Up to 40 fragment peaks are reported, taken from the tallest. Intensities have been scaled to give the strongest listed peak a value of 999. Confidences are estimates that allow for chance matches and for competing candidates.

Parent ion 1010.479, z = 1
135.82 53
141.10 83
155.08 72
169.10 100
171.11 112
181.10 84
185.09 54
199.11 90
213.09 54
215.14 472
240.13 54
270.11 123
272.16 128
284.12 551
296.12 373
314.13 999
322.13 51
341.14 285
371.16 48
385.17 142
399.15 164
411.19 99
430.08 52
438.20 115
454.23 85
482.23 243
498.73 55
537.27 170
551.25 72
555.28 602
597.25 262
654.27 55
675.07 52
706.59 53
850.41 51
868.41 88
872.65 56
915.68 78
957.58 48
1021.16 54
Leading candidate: AAPTDPADGPV
Confidence: 99%
Alternative assignments: n/a
Mods: none
Molecular formula: C43H67N11O17
Calculated mass: 1009.4716 Da
Explained intensity: 71%
Backbone bonds with an ion: 4 of 10
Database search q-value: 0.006
Protein match: Proteolipid protein 2 (PLP2, Q04941)
Location: 142-152
Organism: Homo sapiens
Order not fixed by the main ion series: A1-P3, T4-D5, P6-D8, P10-V11
Peak assignments: 215.14 y2+ | 240.13 b3+ | 270.11 int(DGP) | 272.16 y3+ | 284.12 int(DPA) | 296.12 int(PTD-H2O) | 314.13 int(PTD) | 341.14 int(PADG) | 385.17 int(APTD) | 399.15 int(DPAD) | 411.19 int(PTDP) | 438.20 b5-H2O+ | 537.27 y6-H2O+ | 555.28 y6+ | 597.25 int(PTDPAD)

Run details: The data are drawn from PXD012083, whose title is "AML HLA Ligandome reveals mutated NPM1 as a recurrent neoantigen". This one is from Homo sapiens. Experimental condition: material: peripheral blood mononuclear cells; clinical group: acute myeloid leukemia; extract: HLA-bound peptides (immunoprecipitation). Was there a digestion step? No, the peptides were measured without protease treatment. Fragmentation technique: HCD.